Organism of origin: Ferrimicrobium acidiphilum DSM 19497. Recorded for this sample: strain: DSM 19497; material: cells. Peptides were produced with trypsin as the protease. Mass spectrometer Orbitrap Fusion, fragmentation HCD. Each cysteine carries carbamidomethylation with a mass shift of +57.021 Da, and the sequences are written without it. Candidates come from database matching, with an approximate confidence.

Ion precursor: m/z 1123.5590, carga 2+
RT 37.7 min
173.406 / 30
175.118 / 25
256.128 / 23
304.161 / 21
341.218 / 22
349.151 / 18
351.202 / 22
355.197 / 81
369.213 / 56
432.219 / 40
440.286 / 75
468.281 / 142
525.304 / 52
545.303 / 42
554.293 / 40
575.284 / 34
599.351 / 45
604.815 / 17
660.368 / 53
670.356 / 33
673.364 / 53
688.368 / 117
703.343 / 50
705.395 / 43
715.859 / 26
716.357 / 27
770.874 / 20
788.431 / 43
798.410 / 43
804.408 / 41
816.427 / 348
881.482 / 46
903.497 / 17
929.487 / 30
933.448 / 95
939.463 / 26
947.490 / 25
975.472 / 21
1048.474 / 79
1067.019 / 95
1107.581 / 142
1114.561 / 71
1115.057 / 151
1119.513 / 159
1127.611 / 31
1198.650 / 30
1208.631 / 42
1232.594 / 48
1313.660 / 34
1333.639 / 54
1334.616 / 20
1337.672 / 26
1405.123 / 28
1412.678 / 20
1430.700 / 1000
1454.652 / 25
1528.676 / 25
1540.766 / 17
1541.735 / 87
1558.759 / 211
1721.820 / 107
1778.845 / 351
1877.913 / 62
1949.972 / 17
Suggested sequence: LPSAVGYQPTLADEMGALQER (near certain)
Mods: none | Formula: C97H156N26O33S | Error: -0.6 ppm | Intensity explained: 86% | Cleavages seen: 17 of 20 | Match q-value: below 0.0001 | Order taken from the database: P2-A4, G16-A17
Identified fragments: 1430.700 y_13, 1778.845 y_16, 816.427 b_8, 1558.759 y_14, 1119.513 y_10, 1115.057 prec-NH3^2+, 468.281 b_5, 688.368 b_7, 1721.820 y_15, 1067.019 y_20^2+, 933.448 y_8, 1541.735 y_14-NH3, 355.197 int. PSAV, 1048.474 y_9, 440.286 a_5, 1114.561 prec-H2O^2+, 1877.913 y_17, 369.213 b_4, 1333.639 y_12, 673.364 y_6, 660.368 a_7, 525.304 b_6, 1232.594 y_11, 798.410 b_8-H2O, 788.431 a_8, 545.303 y_4, 804.408 y_7, 432.219 y_3, 1313.660 b_13, 575.284 int. PSAVGY, 670.356 b_7-H2O, 1127.611 b_11, 1198.650 b_12, 716.357 y_13^2+ iso1, 939.463 y_17^2+, 715.859 y_13^2+, 175.118 y_1, 256.128 int. PSA, 341.218 a_4, 351.202 b_4-H2O, 304.161 y_2, 1412.678 y_13-H2O, 770.874 y_14-H2O^2+, 349.151 int. GYQ, 1540.766 y_14-H2O